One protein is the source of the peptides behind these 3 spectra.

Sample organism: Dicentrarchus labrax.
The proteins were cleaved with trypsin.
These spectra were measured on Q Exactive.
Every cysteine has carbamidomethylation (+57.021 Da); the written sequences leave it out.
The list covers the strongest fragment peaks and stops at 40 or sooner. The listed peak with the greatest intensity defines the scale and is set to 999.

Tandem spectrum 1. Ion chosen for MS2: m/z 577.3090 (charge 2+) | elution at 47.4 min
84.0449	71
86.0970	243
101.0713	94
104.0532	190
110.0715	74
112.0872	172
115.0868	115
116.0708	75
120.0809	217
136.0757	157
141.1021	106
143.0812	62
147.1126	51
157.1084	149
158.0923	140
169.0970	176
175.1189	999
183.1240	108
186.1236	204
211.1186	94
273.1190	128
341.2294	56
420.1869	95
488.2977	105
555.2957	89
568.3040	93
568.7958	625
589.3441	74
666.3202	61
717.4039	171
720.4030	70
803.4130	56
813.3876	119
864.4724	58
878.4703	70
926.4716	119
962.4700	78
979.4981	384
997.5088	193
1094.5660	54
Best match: RAIFTQFDR, 99%
Marked peaks:
- y1, 175.1189
- y5, 666.3202
- y6, 813.3876
- y7, 926.4716
- y8, 997.5088
- b3, 341.2294
- b4, 488.2977
- b5, 589.3441
- b6, 717.4039
- b7, 864.4724
- b8, 979.4981
- y1-H2O, 157.1084
- y1-NH3, 158.0923
- y2-NH3, 273.1190
- y3-NH3, 420.1869
- b2-NH3, 211.1186
- b8-NH3, 962.4700
- parent-H2O++, 568.3040
- parent-NH3++, 568.7958
- imm(Q-NH3), 84.0449
- imm(L/I), 86.0970
- imm(Q), 101.0713
- imm(R-NH3), 112.0872
- imm(F), 120.0809

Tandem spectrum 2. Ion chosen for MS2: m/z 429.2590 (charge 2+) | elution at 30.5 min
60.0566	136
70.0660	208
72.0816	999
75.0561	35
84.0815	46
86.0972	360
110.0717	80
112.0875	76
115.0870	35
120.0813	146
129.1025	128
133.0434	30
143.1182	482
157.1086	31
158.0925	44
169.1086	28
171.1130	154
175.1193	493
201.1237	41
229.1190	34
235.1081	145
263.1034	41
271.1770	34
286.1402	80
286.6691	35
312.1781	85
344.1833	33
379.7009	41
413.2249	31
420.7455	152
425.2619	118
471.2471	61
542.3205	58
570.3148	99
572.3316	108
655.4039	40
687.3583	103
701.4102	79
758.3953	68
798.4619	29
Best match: RGAWVIR, 95%
Marked peaks:
- y1, 175.1193
- y6, 701.4102
- b4, 471.2471
- b5, 570.3148
- y1-H2O, 157.1086
- y1-NH3, 158.0925
- y2-NH3, 271.1770
- a5, 542.3205
- parent-NH3++, 420.7455
- imm(V), 72.0816
- imm(L/I), 86.0972
- imm(R-NH3), 112.0875
Probable co-eluting peptide: VADFIHR [z=2] - b2 171.1130, b3 286.1402, y2 312.1781, y3 425.2619, y4 572.3316, y5 687.3583, y6 758.3953

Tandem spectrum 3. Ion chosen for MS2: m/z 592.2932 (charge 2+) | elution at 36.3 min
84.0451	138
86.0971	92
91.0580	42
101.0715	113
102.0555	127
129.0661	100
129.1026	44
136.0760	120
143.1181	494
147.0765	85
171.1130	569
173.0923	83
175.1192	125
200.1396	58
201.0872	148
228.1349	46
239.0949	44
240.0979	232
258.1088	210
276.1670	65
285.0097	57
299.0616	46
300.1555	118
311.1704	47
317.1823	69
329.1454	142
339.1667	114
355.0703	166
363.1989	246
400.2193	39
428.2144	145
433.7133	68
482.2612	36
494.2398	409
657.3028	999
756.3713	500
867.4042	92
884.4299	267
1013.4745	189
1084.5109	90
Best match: VAEQVYMSTR, 99%
Marked peaks:
- y1, 175.1192
- y2, 276.1670
- y3, 363.1989
- y4, 494.2398
- y5, 657.3028
- y6, 756.3713
- y7, 884.4299
- y8, 1013.4745
- y9, 1084.5109
- b2, 171.1130
- b3, 300.1555
- b4, 428.2144
- y7-NH3, 867.4042
- y7-H2O++, 433.7133
- a2, 143.1181
- a4, 400.2193
- internal AE-CO, 173.0923
- internal QV-CO, 200.1396
- internal AE, 201.0872
- internal QV, 228.1349
- internal EQ-H2O, 240.0979
- internal EQ, 258.1088
- internal AEQ, 329.1454
- imm(E-H2O), 84.0451
- imm(Q), 101.0715
- imm(E), 102.0555
- imm(Y), 136.0760

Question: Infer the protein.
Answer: Flavin-containing monooxygenase (LOC127350568, A0A8C4DID8).

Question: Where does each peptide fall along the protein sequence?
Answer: VAEQVYMSTR (207-216), RGAWVIR (217-223), RAIFTQFDR (487-495).

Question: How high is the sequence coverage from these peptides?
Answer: Of the 553 residues in the protein, the peptides cover 26, or 5%.